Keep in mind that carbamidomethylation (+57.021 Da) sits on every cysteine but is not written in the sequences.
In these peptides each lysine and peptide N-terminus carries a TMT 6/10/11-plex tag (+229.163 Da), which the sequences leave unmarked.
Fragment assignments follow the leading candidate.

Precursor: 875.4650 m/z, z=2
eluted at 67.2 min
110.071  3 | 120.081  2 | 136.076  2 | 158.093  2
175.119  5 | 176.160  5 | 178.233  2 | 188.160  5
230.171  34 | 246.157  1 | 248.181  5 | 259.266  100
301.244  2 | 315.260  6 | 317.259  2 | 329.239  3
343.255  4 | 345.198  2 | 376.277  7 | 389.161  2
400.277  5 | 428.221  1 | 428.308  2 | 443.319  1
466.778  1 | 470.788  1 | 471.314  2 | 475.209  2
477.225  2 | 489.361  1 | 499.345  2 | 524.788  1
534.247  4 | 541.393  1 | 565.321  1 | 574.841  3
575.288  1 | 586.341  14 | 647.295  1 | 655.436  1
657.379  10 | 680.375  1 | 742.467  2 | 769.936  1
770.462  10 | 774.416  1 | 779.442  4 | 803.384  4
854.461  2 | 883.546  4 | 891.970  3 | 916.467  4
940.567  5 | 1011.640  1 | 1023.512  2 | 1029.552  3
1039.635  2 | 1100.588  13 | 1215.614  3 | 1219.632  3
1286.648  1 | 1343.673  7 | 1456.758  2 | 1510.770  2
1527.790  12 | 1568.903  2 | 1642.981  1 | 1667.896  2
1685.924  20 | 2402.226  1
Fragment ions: {"230.171": "tag ion", "586.341": "b4", "1100.588": "y11-CH4SO", "657.379": "b5", "770.462": "b6", "1343.673": "y14-CH4SO", "315.260": "a1", "940.567": "b8", "175.119": "y1", "400.277": "b2", "916.467": "y9-CH4SO", "343.255": "b1", "883.546": "b7", "803.384": "y8-CH4SO", "1215.614": "y12-CH4SO", "1029.552": "y10-CH4SO", "158.093": "y1-NH3", "742.467": "a6", "1039.635": "b9", "477.225": "y4", "471.314": "b3", "389.161": "y3-NH3", "1286.648": "y13-CH4SO", "443.319": "a3", "246.157": "y2", "1011.640": "a9", "647.295": "y6-CH4SO"}
Suggested sequence: LGAN(+0.98)AILGVSM(+15.99)ACAR (confidence 99%)
Modified residues: deamidation on N4 and oxidation on M11 | Elemental formula: C70[13C]4H129N20[15N]O23S2 | Monoisotopic mass: 1748.9116 Da | Explained intensity: 40% | Backbone bonds with an ion: 12 of 14 | Source protein: Enolase (eno, P37869) | Location: 106-120 | Organism: Bacillus subtilis | Neutral mass: 1748.915 Da | Stretches of unproven order: S10-M11, A12-C13

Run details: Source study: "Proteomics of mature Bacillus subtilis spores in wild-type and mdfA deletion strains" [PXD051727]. Taxonomy: Bacillus subtilis PY79. The sample: strain: PY79; material: mature spores; extract: high pH reversed-phase peptide fraction; fraction: 5. Protease for the digest: trypsin. Instrument = Orbitrap Fusion.